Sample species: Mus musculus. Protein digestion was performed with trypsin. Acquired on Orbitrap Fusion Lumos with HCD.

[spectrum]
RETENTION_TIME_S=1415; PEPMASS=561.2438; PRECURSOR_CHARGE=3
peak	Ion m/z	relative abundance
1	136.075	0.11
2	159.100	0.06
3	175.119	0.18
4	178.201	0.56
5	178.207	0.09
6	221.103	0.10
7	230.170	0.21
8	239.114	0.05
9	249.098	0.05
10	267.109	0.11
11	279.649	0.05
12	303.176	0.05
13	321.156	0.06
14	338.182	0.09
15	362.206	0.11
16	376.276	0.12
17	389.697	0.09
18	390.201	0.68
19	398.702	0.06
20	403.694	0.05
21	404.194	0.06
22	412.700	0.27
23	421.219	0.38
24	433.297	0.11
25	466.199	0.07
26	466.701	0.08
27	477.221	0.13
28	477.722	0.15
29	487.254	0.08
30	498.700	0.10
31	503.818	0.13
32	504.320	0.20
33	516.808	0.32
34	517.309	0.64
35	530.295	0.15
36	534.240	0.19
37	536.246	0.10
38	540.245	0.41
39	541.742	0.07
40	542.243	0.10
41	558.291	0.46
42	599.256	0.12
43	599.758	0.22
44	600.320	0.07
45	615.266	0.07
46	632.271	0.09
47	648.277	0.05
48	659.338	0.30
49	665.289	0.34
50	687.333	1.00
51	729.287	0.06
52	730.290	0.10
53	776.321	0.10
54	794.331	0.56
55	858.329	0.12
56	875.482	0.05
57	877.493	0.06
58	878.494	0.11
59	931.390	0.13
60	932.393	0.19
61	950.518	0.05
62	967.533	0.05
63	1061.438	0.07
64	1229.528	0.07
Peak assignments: imm(Y) at 136.075 | y1 at 175.119 | cleaved tag at 230.170 | y2-NH3 at 321.156 | y2 at 338.182 | a1 at 362.206 | b1 at 390.201 | b5-H2O²⁺ at 403.694 | b5²⁺ at 412.700 | y3-CH4SO at 421.219 | b6²⁺ at 477.221 | b6²⁺ iso1 at 477.722 | b2 at 487.254 | a3 at 530.295 | y4-CH4SO at 536.246 | b7²⁺ at 541.742 | b3 at 558.291 | b8²⁺ at 599.256 | a4 at 659.338 | y5-CH4SO at 665.289 | b4 at 687.333 | y5 at 729.287 | y6-CH4SO at 794.331 | y6 at 858.329 | y7-CH4SO at 931.390
Leading candidate: [TMT6plex]-C[Carbamidomethyl]PAEHEEDM[Oxidation]YR
Estimated confidence: firm, 99%
Other contenders: none in contention
Mods: a TMT 6/10/11-plex tag on the N-terminus, carbamidomethylation on C1 and oxidation on M9
Molecular formula: C66[13C]4H105N18[15N]O25S2
Error: +1.2 ppm
Matched intensity: 53%
Protein match: Ubiquitin thioesterase otulin (Otulin, Q3UCV8)
Location: 47-57
Residues the ladder does not order: none